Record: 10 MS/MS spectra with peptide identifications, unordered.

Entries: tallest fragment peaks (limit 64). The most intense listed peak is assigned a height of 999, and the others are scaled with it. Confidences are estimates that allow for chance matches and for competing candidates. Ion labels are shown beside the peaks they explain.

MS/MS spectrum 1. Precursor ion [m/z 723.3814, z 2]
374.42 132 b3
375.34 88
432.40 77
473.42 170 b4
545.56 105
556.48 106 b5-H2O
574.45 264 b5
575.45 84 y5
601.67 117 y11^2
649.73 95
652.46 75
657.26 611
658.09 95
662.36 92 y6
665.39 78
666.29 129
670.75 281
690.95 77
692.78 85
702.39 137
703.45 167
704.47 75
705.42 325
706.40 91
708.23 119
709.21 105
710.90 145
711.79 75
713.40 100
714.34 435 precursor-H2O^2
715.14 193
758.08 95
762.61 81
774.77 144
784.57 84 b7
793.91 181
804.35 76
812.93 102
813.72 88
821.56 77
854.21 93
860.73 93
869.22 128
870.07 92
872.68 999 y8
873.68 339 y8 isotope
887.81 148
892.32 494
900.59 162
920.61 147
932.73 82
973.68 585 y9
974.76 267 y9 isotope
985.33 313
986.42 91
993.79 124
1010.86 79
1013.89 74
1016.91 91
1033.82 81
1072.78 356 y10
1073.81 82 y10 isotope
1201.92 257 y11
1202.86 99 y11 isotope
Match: MLEVTPISAEDLK
Confidence: confident
Formula: C63H108N14O22S
Bonds covered: 6 of 12
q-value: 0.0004
Neutral mass: 1444.748 Da
Order taken from the database: M1-L2, P6-I7, A9-K13

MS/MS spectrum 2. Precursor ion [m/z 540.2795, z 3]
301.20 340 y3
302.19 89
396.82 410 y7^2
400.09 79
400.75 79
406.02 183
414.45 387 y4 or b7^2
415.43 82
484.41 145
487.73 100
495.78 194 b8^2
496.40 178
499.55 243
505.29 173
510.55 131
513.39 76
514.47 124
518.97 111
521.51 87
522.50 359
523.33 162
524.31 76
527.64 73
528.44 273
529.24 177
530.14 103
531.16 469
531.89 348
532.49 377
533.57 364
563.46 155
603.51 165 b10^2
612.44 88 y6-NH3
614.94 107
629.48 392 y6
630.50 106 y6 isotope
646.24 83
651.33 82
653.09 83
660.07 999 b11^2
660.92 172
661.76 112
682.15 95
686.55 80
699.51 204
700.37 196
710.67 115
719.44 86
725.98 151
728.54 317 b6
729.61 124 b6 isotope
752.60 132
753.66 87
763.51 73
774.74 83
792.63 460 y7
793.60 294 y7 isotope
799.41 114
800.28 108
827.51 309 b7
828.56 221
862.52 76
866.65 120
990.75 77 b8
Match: KPSNWDVYSQIPGK
Confidence: fairly confident
Formula: C74H111N19O22
Bonds covered: 5 of 13
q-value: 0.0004
Neutral mass: 1617.817 Da
Order taken from the database: K1-D6, S9-Q10, P12-K14

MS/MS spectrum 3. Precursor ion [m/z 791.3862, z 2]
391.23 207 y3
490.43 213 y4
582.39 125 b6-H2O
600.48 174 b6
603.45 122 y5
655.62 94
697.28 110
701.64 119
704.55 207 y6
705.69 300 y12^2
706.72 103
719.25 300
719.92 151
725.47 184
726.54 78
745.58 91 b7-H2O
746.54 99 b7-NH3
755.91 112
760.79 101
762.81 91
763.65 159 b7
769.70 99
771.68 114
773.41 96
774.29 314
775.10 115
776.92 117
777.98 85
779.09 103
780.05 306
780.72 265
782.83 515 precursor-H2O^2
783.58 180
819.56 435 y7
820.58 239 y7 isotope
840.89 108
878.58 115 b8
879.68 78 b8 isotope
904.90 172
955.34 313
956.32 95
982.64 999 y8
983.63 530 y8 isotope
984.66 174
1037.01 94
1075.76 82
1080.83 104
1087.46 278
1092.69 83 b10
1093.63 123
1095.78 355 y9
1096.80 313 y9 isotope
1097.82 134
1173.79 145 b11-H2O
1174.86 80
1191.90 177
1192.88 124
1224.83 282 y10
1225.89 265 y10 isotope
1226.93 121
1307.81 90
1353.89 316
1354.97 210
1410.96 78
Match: ATGQELYDTLVDEK
Confidence: confident
Formula: C68H108N16O27
Bonds covered: 9 of 13
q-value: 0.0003
Neutral mass: 1580.758 Da
Order taken from the database: A1-T2, G3-Q4, D12-K14

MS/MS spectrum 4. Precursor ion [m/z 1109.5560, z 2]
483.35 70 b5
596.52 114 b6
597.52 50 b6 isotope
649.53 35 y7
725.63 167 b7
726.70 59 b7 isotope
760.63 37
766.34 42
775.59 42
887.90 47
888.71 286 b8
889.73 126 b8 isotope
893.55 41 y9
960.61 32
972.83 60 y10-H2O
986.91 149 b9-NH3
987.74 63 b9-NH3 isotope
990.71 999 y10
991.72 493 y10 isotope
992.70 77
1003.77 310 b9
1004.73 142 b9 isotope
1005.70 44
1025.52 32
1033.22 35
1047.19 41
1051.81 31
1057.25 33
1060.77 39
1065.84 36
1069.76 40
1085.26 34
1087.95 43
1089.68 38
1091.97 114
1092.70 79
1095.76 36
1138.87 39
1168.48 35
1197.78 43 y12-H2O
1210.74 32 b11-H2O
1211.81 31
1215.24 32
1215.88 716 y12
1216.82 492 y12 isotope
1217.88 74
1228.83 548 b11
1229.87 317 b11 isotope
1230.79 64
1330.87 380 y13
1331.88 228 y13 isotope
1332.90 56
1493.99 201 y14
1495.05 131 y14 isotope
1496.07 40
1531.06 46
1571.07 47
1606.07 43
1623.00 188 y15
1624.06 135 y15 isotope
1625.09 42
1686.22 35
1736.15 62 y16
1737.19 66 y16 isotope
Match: AVQLAIEYDPQPPFDSGSVGK
Confidence: fairly confident
Formula: C100H152N24O33
Bonds covered: 8 of 20
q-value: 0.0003
Neutral mass: 2217.097 Da
Order taken from the database: A1-A5, P10-Q11, P13-F14, D15-K21

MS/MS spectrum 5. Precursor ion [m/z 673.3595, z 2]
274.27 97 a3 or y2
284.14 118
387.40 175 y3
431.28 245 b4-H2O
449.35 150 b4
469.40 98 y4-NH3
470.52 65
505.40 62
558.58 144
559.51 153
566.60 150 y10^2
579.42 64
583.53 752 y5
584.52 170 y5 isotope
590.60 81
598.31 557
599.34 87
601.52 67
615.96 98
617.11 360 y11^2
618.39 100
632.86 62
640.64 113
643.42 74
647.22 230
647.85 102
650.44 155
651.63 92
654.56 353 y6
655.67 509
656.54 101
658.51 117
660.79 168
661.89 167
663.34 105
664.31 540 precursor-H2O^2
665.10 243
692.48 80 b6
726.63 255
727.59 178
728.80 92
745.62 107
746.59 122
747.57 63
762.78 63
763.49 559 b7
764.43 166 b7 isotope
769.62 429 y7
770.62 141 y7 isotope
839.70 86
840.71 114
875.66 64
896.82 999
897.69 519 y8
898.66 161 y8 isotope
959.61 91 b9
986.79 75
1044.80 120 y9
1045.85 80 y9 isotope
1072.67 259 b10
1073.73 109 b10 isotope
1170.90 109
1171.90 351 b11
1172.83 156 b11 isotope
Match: (+42.01)-ATSFQDAPVIVR
Confidence: confident
Formula: C60H96N16O19
Bonds covered: 10 of 11
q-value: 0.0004
Neutral mass: 1344.704 Da
Order taken from the database: P8-V9

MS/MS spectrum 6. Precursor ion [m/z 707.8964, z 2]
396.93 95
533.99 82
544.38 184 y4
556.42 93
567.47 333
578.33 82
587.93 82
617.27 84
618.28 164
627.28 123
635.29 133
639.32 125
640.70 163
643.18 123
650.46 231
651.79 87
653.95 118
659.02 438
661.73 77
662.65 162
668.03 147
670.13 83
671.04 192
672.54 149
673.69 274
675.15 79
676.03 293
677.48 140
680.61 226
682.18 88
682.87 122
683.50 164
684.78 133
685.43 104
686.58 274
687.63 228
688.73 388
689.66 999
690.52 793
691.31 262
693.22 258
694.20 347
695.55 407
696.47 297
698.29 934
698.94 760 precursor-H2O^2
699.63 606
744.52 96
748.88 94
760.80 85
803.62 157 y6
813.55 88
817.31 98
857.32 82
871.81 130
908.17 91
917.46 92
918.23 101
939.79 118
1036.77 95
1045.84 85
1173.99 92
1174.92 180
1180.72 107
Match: IKQELC(+57.02)VIQQR
Confidence: fairly confident
Formula: C60H107N19O18S
Bonds covered: 2 of 10
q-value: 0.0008
Neutral mass: 1413.778 Da
Order taken from the database: I1-L5, C6-V7, I8-R11

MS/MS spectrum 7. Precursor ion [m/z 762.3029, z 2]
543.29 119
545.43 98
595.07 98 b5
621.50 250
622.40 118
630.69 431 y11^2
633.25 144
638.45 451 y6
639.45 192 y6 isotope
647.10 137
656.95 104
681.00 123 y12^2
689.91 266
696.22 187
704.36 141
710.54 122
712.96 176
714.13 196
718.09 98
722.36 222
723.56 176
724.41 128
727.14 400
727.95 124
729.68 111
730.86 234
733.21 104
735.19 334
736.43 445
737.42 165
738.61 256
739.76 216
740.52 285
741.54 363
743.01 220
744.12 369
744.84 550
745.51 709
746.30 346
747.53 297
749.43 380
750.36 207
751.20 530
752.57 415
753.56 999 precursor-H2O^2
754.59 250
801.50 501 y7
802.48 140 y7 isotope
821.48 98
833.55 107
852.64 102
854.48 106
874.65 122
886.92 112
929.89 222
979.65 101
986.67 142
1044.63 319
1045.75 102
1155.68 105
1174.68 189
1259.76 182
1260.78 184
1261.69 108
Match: YTSENQYGDDGM(+15.99)K
Confidence: fairly confident
Formula: C62H90N16O27S
Bonds covered: 5 of 12
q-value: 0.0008
Neutral mass: 1522.591 Da
Order taken from the database: S3-N5, G8-K13

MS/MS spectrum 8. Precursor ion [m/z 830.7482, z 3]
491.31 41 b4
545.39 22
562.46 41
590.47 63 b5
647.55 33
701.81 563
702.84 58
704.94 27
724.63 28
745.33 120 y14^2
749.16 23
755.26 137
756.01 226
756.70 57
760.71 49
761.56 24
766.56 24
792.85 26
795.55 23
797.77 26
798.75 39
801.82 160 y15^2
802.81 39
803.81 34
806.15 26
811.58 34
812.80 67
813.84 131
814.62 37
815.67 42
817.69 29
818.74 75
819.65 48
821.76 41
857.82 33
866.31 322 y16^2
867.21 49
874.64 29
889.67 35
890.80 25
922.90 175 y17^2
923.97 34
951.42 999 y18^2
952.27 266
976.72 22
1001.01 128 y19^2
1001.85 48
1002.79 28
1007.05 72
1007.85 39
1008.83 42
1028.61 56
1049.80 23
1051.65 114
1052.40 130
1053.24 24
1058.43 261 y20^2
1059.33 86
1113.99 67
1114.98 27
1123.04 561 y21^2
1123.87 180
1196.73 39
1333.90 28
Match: VFEDVGLEINFGGLTGNTLDSHR
Confidence: fairly confident
Formula: C109H168N30O37
Bonds covered: 8 of 22
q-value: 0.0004
Neutral mass: 2489.223 Da
Order taken from the database: V1-F2, N10-R23

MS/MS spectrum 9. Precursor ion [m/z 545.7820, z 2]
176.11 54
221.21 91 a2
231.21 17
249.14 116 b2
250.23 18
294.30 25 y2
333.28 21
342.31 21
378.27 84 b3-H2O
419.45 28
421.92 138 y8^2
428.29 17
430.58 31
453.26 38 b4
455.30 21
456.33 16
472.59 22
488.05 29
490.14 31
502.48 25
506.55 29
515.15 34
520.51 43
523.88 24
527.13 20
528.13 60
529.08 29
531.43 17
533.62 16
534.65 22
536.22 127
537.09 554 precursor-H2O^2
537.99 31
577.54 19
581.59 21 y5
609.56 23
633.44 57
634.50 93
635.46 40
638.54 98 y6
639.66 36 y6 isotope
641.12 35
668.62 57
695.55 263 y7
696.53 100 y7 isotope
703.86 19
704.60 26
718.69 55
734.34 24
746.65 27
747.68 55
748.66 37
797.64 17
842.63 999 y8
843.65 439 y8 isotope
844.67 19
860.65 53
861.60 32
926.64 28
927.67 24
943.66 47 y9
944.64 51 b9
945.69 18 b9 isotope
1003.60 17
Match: FTFGGSSLFK
Confidence: confident
Formula: C53H75N11O14
Bonds covered: 7 of 9
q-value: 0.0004
Neutral mass: 1089.549 Da
Order taken from the database: S6-L8

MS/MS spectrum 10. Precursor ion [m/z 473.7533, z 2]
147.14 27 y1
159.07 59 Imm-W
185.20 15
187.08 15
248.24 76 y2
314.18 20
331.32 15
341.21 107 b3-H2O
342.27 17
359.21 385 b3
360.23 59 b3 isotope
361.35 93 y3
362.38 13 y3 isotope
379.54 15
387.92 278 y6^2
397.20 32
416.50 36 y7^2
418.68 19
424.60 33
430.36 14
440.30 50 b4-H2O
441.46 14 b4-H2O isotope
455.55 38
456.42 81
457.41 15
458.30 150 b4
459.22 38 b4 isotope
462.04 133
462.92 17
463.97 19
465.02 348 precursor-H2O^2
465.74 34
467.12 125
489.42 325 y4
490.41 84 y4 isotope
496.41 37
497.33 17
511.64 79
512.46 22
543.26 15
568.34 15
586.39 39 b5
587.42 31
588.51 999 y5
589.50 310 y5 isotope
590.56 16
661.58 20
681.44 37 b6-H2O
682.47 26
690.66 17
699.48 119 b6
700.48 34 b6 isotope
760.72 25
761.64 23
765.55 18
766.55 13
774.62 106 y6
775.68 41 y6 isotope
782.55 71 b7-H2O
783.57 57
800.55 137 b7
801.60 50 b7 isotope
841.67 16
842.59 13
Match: DGWVQLTK
Confidence: confident
Formula: C43H67N11O13
Bonds covered: 7 of 7
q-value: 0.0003
Neutral mass: 945.492 Da
Order taken from the database: none

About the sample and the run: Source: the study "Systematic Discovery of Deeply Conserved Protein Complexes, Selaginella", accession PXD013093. Taxonomy: Selaginella moellendorffii. The sample: run type: fraction series; material: green tissue; extract: native protein extract, size exclusion chromatography; fraction: SEC fraction 30. Digestion enzyme: trypsin. Acquired on Orbitrap Fusion Lumos. Fragment m/z values are accurate only to about 0.5.